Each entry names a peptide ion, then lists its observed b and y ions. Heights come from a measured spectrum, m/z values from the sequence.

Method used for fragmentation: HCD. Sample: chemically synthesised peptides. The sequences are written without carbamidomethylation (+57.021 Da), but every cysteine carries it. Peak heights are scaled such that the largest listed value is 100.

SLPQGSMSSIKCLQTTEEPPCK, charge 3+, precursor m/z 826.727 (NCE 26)
moz: 1026.974 rel: 100 ion: y18(2+)
moz: 1139.529 rel: 100 ion: y20(2+)
moz: 501.249 rel: 84 ion: y4
moz: 889.427 rel: 37 ion: y15(2+)
moz: 961.430 rel: 26 ion: y8
moz: 201.123 rel: 21 ion: b2
moz: 860.382 rel: 21 ion: y7
moz: 954.947 rel: 21 ion: y16(2+)
moz: 759.334 rel: 16 ion: y6
moz: 788.361 rel: 16 ion: b8
moz: 1091.003 rel: 16 ion: y19(2+)
moz: 404.196 rel: 11 ion: y3
moz: 630.292 rel: 11 ion: y5
moz: 745.853 rel: 11 ion: y12(2+)
moz: 998.463 rel: 11 ion: y17(2+)
moz: 1089.488 rel: 11 ion: y9
moz: 1362.603 rel: 11 ion: y11
moz: 147.113 rel: 5 ion: y1
moz: 701.329 rel: 5 ion: b7
moz: 845.911 rel: 5 ion: y14(2+)
moz: 1202.572 rel: 5 ion: y10

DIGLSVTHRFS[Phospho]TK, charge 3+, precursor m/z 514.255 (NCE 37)
moz: 147.113 rel: 100 ion: y1
moz: 229.118 rel: 87 ion: b2
moz: 286.140 rel: 62 ion: b3
moz: 248.160 rel: 31 ion: y2
moz: 956.435 rel: 25 ion: y7
moz: 855.387 rel: 16 ion: y6
moz: 528.255 rel: 9 ion: y8(2+)
moz: 571.771 rel: 9 ion: y9(2+)
moz: 656.824 rel: 9 ion: y11(2+)
moz: 415.159 rel: 7 ion: y3

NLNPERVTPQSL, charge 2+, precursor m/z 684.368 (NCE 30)
moz: 1026.558 rel: 100 ion: y9
moz: 228.134 rel: 88 ion: b2
moz: 924.490 rel: 64 ion: b8
moz: 444.245 rel: 56 ion: y4
moz: 1140.601 rel: 48 ion: y10
moz: 219.134 rel: 27 ion: y2
moz: 342.177 rel: 25 ion: b3
moz: 1149.601 rel: 14 ion: b10
moz: 823.442 rel: 8 ion: b7
moz: 545.293 rel: 7 ion: y5
moz: 132.102 rel: 6 ion: y1
moz: 513.783 rel: 5 ion: y9(2+)
moz: 724.374 rel: 5 ion: b6
moz: 618.820 rel: 4 ion: b11(2+)
moz: 800.462 rel: 4 ion: y7
moz: 347.193 rel: 3 ion: y3
moz: 575.304 rel: 3 ion: b10(2+)
moz: 929.505 rel: 3 ion: y8
moz: 439.230 rel: 2 ion: b4
moz: 462.749 rel: 2 ion: b8(2+)
moz: 570.804 rel: 2 ion: y10(2+)
moz: 511.275 rel: 1 ion: b9(2+)
moz: 1236.633 rel: 1 ion: b11

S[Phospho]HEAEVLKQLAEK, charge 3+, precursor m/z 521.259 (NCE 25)
moz: 629.356 rel: 100 ion: y11(2+)
moz: 464.795 rel: 64 ion: y8(2+)
moz: 588.335 rel: 59 ion: y5
moz: 716.430 rel: 51 ion: y6
moz: 147.113 rel: 48 ion: y1
moz: 733.255 rel: 41 ion: b6
moz: 564.835 rel: 32 ion: y10(2+)
moz: 358.719 rel: 27 ion: y6(2+)
moz: 415.261 rel: 26 ion: y7(2+)
moz: 634.187 rel: 26 ion: b5
moz: 276.155 rel: 22 ion: y2
moz: 708.332 rel: 22 ion: b12(2+)
moz: 829.514 rel: 22 ion: y7
moz: 846.339 rel: 21 ion: b7
moz: 305.065 rel: 20 ion: b2
moz: 460.277 rel: 14 ion: y4
moz: 551.750 rel: 12 ion: b9(2+)
moz: 434.107 rel: 11 ion: b3
moz: 347.193 rel: 10 ion: y3

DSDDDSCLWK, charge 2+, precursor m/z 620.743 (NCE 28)
moz: 1038.420 rel: 100 ion: y8
moz: 923.393 rel: 71 ion: y7
moz: 333.192 rel: 57 ion: y2
moz: 808.366 rel: 57 ion: y6
moz: 203.066 rel: 52 ion: b2
moz: 693.339 rel: 50 ion: y5
moz: 147.113 rel: 39 ion: y1
moz: 606.307 rel: 18 ion: y4
moz: 318.093 rel: 14 ion: b3
moz: 446.276 rel: 14 ion: y3
moz: 433.120 rel: 11 ion: b4
moz: 548.147 rel: 5 ion: b5
moz: 908.294 rel: 4 ion: b8
moz: 563.229 rel: 3 ion: y9(2+)
moz: 795.210 rel: 3 ion: b7
moz: 519.714 rel: 2 ion: y8(2+)
moz: 635.179 rel: 2 ion: b6
moz: 1125.452 rel: 2 ion: y9

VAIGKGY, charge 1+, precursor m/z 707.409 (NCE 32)
moz: 424.219 rel: 100 ion: y4
moz: 367.198 rel: 74 ion: y3
moz: 537.303 rel: 52 ion: y5
moz: 171.113 rel: 50 ion: b2
moz: 526.335 rel: 32 ion: b6
moz: 341.218 rel: 26 ion: b4
moz: 284.197 rel: 18 ion: b3
moz: 469.313 rel: 16 ion: b5
moz: 608.340 rel: 14 ion: y6
moz: 182.081 rel: 5 ion: y1
moz: 239.103 rel: 4 ion: y2

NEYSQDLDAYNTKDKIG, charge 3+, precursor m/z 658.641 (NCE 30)
moz: 244.093 rel: 100 ion: b2
moz: 784.384 rel: 61 ion: y14(2+)
moz: 865.915 rel: 49 ion: y15(2+)
moz: 407.156 rel: 32 ion: b3
moz: 676.838 rel: 27 ion: y12(2+)
moz: 775.431 rel: 17 ion: y7
moz: 938.494 rel: 17 ion: y8
moz: 1124.558 rel: 17 ion: y10
moz: 494.188 rel: 15 ion: b4
moz: 505.269 rel: 15 ion: y9(2+)
moz: 661.388 rel: 15 ion: y6
moz: 740.868 rel: 15 ion: y13(2+)
moz: 1009.531 rel: 15 ion: y9
moz: 189.123 rel: 12 ion: y2
moz: 562.783 rel: 12 ion: y10(2+)
moz: 619.325 rel: 12 ion: y11(2+)
moz: 1352.669 rel: 12 ion: y12
moz: 317.218 rel: 10 ion: y3
moz: 1237.642 rel: 10 ion: y11
moz: 432.245 rel: 7 ion: y4
moz: 560.340 rel: 7 ion: y5
moz: 469.751 rel: 5 ion: y8(2+)

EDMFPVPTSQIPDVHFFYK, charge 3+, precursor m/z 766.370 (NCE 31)
moz: 1052.520 rel: 100 ion: y8
moz: 245.077 rel: 89 ion: b2
moz: 789.901 rel: 64 ion: y13(2+)
moz: 376.117 rel: 46 ion: b3
moz: 840.440 rel: 19 ion: y6
moz: 1578.795 rel: 17 ion: y13
moz: 741.372 rel: 15 ion: y5
moz: 1165.604 rel: 14 ion: y9
moz: 526.764 rel: 12 ion: y8(2+)
moz: 604.313 rel: 11 ion: y4
moz: 457.245 rel: 9 ion: y3
moz: 1380.695 rel: 9 ion: y11
moz: 310.176 rel: 8 ion: y2
moz: 147.113 rel: 7 ion: y1
moz: 839.435 rel: 7 ion: y14(2+)
moz: 887.962 rel: 7 ion: y15(2+)
moz: 523.186 rel: 5 ion: b4
moz: 690.851 rel: 5 ion: y11(2+)
moz: 961.496 rel: 5 ion: y16(2+)
moz: 1481.742 rel: 5 ion: y12
moz: 955.467 rel: 4 ion: y7
moz: 371.190 rel: 3 ion: y5(2+)
moz: 620.238 rel: 3 ion: b5
moz: 719.307 rel: 3 ion: b6
moz: 1293.663 rel: 3 ion: y10
moz: 420.724 rel: 2 ion: y6(2+)
moz: 583.306 rel: 2 ion: y9(2+)